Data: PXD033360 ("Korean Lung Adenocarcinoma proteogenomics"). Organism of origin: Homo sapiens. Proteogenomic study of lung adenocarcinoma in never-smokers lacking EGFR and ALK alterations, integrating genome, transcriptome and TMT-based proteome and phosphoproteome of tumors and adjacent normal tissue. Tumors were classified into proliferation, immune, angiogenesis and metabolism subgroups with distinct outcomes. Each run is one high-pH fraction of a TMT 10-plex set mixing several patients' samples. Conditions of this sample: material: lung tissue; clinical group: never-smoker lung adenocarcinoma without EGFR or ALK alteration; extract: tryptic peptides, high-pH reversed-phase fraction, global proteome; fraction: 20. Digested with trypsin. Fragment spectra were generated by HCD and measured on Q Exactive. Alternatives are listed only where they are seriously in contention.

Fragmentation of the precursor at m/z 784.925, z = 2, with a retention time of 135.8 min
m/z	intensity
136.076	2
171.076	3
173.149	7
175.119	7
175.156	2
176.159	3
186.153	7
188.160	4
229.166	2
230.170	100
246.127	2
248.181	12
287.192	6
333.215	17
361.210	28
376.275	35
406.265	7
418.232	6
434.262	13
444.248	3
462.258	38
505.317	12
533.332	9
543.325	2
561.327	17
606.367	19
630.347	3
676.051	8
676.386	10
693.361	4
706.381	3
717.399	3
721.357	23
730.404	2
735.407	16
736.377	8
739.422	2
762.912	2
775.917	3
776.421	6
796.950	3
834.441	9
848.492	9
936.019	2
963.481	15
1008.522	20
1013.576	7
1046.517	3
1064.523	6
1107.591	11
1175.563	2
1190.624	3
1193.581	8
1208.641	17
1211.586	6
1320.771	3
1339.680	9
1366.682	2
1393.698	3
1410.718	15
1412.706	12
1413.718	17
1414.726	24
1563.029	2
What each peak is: 376.275 (y1), 505.317 (y2), 606.367 (y3), 735.407 (y4), 848.492 (y5), 1008.522 (y6), 1107.591 (y7), 1208.641 (y8), 361.210 (b1), 462.258 (b2), 561.327 (b3), 721.357 (b4), 834.441 (b5), 963.481 (b6), 1064.523 (b7), 1193.581 (b8), 717.399 (y4-H2O), 1190.624 (y8-H2O), 444.248 (b2-H2O), 1046.517 (b7-H2O), 1175.563 (b8-H2O), 333.215 (a1), 434.262 (a2), 533.332 (a3), 693.361 (a4), 775.917 (prec-H2O++), 230.170 (intact tag)
Putative IDs: {"(+229.16)-MTVC(+57.02)LETEK(+229.16)": "99%"}
PTMs: a TMT 6/10/11-plex tag on the N-terminus, carbamidomethylation on C4 and a TMT 6/10/11-plex tag on K9; Chemical formula: C61[13C]8H119N13[15N]2O21S2; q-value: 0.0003; Taxon: Homo sapiens; Neutral mass: 1567.835 Da; Order not shown by the fragments: none